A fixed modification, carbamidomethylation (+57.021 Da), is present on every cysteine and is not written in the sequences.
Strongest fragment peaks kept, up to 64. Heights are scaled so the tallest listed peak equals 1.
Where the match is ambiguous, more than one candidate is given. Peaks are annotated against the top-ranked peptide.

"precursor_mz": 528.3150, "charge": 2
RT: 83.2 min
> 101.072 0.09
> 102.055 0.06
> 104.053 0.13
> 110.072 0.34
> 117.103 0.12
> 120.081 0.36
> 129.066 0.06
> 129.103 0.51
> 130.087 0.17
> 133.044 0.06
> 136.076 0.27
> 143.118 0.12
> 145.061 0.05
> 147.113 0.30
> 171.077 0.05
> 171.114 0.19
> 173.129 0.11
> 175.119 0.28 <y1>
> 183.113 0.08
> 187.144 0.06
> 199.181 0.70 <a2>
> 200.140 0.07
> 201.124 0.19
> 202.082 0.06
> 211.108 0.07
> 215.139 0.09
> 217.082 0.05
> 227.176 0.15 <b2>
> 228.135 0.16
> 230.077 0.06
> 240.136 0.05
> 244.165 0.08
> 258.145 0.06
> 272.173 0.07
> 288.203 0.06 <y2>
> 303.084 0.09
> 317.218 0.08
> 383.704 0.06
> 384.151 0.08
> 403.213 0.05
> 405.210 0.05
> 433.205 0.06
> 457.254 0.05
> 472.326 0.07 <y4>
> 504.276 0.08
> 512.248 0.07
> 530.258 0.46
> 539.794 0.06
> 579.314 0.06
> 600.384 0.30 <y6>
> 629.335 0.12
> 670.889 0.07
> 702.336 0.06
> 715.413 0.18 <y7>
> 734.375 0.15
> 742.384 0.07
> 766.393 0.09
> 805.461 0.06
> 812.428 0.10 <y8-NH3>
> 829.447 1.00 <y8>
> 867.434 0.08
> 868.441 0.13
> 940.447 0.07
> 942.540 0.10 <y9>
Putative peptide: IINDGAAILR [very high]
Modifications: none
Chemical formula: C46H82N14O14
Monoisotopic mass: 1054.6135 Da
Mass error: +1.8 ppm
Cleavages seen: 7 of 9
Taxon: Homo sapiens
Measured neutral mass: 1054.615 Da
Order not shown by the fragments: G5-A6, A7-I8

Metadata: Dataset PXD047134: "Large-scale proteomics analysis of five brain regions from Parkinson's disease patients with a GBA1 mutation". The material is from Homo sapiens. Experimental condition: material: brain tissue; clinical group: idiopathic Parkinson's disease. Cleavage enzyme: trypsin. Acquisition: HCD on Q Exactive HF.